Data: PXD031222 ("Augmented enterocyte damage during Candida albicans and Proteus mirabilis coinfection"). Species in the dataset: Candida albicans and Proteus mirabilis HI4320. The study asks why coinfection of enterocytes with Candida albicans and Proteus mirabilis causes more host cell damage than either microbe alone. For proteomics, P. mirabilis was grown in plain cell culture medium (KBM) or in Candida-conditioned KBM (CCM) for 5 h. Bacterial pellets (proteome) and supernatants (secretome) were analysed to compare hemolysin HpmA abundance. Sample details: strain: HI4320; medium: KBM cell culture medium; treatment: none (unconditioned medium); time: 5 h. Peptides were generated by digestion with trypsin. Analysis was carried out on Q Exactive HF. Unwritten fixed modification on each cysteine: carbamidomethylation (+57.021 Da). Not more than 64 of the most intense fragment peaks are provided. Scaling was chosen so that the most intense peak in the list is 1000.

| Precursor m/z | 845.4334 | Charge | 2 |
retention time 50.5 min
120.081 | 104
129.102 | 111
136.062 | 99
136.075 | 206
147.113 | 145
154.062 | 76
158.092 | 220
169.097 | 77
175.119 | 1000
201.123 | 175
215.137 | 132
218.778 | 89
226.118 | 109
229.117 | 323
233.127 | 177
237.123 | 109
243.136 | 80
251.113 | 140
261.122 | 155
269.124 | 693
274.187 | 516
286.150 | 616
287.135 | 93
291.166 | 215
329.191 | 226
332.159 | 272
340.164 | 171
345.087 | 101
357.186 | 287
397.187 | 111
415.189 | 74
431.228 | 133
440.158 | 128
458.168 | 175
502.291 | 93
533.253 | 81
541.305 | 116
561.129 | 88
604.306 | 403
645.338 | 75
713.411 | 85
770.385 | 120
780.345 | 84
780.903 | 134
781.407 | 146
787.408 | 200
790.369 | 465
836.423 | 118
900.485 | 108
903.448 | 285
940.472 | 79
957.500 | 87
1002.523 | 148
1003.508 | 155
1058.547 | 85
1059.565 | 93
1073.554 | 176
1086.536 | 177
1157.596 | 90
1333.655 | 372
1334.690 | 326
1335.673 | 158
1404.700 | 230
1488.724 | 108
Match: ERAPYAVIGEATQER
Conf.: secure
Formula: C72H116N22O25 | Theoretical neutral mass: 1688.8482 Da | Precursor mass error: +2.4 ppm | Matched intensity: 62% | Bond coverage: 11 of 14 | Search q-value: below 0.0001 | Protein match: Phosphoribosylformylglycinamidine synthase (purL, B4EZW3) | Measured neutral mass: 1688.852 Da | Stretches of unproven order: P4-Y5, T12-E14
Fragment ions: 175.119: y1 | 269.124: b2-NH3 | 286.150: b2 | 790.369: y7 | 604.306: y5 | 1333.655: y12 | 357.186: b3 | 903.448: y8 | 332.159: APY internal | 1404.700: y13 | 329.191: a3 | 158.092: y1-NH3 | 136.075: imm. Y | 787.408: b7 | 233.127: PY-CO internal | 1073.554: y10 | 340.164: b3-NH3 | 261.122: PY internal | 1002.523: y9 | 781.407: y14++ M+1 | 780.903: y14++ | 431.228: PYAV internal | 770.385: b7-NH3 | 836.423: precursor-H2O++ | 900.485: b8 | 287.135: y2-NH3 | 1157.596: b11 | 957.500: b9 | 940.472: b9-NH3 | 169.097: AP internal | 415.189: y3-NH3